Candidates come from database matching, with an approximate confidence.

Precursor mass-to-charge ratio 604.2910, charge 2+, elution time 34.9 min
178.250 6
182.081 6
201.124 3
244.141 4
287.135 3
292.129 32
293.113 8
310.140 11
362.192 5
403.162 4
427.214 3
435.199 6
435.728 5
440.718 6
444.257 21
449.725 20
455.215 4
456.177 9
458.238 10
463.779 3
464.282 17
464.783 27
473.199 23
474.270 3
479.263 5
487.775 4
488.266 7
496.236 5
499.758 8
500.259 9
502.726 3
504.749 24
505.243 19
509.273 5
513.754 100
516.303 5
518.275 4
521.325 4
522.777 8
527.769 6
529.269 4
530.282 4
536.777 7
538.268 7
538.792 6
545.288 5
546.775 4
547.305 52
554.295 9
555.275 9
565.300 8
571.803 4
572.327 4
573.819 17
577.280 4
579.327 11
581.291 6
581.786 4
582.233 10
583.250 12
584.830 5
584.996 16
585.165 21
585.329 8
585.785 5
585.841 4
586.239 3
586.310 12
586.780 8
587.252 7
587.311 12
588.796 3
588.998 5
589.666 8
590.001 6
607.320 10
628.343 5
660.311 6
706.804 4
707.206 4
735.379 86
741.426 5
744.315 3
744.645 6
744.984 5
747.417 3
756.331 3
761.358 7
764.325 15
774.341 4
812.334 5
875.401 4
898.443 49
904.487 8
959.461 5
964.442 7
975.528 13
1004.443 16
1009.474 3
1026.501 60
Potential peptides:
1. SRTVYQYQY	99%
Theoretical neutral mass: 1206.5669 Da; Precursor error: +0.4 ppm; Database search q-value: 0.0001; Species: Homo sapiens; Neutral mass: 1206.567 Da; Order taken from the database: S1-R2, T3-V4
Annotated peaks:
y1 +Y	182.081
y2 +Q	310.140
y3 +Y	473.199
y5 +YQ	764.325
y7 +TV	964.442
b2 +SR	244.141
b4 +TV	444.257
b5 +Y	607.320
b6 +Q	735.379
b7 +Y	898.443
b7^2+	449.725
b8 +Q	1026.501
b8^2+	513.754
y2-18	292.129
y2-17	293.113
y3-17	456.177
y4-18	583.250
b7-18^2+	440.718
b8-17	1009.474
b8-18^2+	504.749
b8-17^2+	505.243
a5	579.327
internal TV	201.124
Another precursor seems to contribute: DIRKDLYANT, 2+, precursor 604.82. Ions: y5 581.291, b5 628.343, b6 741.426, b7 904.487, b8 975.528

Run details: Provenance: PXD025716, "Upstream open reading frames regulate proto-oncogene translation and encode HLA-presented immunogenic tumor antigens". The specimen is from Homo sapiens. HLA class I immunoaffinity purification with pan-HLA antibody W6/32 from CD34-enriched progenitor cells; peptides separated on 25 cm PepMap nano-LC column, 90 min gradient, Orbitrap Fusion Lumos, data-dependent top-speed CID, m/z 400–650. Digestion protocol: none (no protease). Fragmentation type: CID.